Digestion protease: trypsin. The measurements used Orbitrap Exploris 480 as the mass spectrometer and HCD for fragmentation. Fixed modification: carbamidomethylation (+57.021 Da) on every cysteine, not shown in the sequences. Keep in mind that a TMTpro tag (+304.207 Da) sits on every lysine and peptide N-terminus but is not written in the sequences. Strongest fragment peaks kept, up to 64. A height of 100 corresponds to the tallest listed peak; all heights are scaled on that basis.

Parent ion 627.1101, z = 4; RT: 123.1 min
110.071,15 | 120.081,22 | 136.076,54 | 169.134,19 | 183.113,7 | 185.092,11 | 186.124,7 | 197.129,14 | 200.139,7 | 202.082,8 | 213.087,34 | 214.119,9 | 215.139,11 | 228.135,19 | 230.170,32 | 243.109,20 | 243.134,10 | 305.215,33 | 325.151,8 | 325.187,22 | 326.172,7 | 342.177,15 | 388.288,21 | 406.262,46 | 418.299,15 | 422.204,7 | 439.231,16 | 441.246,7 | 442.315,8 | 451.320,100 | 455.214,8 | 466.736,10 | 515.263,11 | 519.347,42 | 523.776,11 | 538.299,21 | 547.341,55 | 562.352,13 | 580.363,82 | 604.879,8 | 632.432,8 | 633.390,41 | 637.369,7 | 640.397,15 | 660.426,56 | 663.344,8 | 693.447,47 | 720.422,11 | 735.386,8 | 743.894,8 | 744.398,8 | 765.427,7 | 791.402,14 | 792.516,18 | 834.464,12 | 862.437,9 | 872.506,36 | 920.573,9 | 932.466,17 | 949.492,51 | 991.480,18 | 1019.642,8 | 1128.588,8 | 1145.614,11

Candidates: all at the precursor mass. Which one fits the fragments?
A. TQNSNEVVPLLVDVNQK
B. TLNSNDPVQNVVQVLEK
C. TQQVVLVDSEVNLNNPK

Which one? B, TLNSNDPVQNVVQVLEK.

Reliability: 99%
Fragment assignments:
m/z 451.32: y1+
m/z 580.36: y2+
m/z 949.49: b6+
m/z 693.45: y3+
m/z 406.26: b1+
m/z 519.35: b2+
m/z 633.39: b3+
m/z 305.22: tag ion
m/z 325.19: PVQ internal
m/z 538.30: PVQNV internal
m/z 792.52: y4+
m/z 932.47: b6-NH3+
m/z 439.23: PVQN internal
m/z 342.18: VQN internal
m/z 562.35: y2-H2O+
m/z 834.46: b5+
m/z 1145.61: b8+
m/z 720.42: b4+
m/z 920.57: y5+
m/z 1128.59: b8-NH3+
m/z 1019.64: y6+
m/z 441.25: VQNV internal
m/z 637.37: PVQNVV internal